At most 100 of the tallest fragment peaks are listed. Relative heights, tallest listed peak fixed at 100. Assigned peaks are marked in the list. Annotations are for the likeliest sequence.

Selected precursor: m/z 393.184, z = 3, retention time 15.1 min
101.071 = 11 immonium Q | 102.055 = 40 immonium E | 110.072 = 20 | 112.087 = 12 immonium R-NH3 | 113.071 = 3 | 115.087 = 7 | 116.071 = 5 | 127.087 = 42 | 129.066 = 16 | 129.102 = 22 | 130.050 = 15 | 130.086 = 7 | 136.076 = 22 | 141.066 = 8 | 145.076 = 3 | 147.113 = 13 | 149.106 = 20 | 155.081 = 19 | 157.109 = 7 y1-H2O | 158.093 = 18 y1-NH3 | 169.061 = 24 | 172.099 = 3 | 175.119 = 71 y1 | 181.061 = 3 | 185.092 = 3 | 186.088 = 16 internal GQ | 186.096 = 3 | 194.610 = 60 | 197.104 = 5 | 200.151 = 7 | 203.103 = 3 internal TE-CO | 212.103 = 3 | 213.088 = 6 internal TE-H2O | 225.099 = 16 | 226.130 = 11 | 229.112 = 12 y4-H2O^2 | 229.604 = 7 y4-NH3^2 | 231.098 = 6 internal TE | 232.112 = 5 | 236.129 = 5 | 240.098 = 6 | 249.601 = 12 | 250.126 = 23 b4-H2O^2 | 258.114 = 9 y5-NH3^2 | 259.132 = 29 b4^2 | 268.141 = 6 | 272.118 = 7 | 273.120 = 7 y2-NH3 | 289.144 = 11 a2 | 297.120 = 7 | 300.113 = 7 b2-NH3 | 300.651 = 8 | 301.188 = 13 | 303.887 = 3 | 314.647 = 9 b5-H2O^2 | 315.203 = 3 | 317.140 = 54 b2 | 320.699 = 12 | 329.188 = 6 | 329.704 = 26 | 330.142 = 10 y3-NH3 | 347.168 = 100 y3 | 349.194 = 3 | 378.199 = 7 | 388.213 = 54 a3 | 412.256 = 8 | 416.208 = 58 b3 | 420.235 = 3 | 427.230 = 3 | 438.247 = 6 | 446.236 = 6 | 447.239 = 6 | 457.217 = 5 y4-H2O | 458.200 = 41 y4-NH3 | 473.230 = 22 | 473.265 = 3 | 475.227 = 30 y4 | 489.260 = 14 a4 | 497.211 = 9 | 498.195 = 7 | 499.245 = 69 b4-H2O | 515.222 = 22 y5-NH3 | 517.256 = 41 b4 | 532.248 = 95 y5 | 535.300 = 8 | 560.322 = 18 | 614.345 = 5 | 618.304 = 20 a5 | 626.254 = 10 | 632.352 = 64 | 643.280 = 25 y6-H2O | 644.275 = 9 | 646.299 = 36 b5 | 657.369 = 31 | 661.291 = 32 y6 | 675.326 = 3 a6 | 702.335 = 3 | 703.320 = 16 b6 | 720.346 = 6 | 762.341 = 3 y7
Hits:
1. RC[Carbamidomethyl]VTEGQGDR | almost certain
Mods: carbamidomethylation on C2 | Monoisotopic mass: 1176.5306 Da | Cleavages seen: 7 of 9 | From protein: Cornulin (CRNN, Q9UBG3) | Residues: 424-433 | Neutral mass: 1176.530 Da | Stretches of unproven order: R1-C2, G8-D9

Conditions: Sample species: Homo sapiens. Sample details: material: stimulated saliva; extract: LysC and trypsin digest; method: nano-LC C18 reversed phase, Q Exactive HF, top12 DDA HCD. Proteins were proteolysed with trypsin. Frag. method: HCD.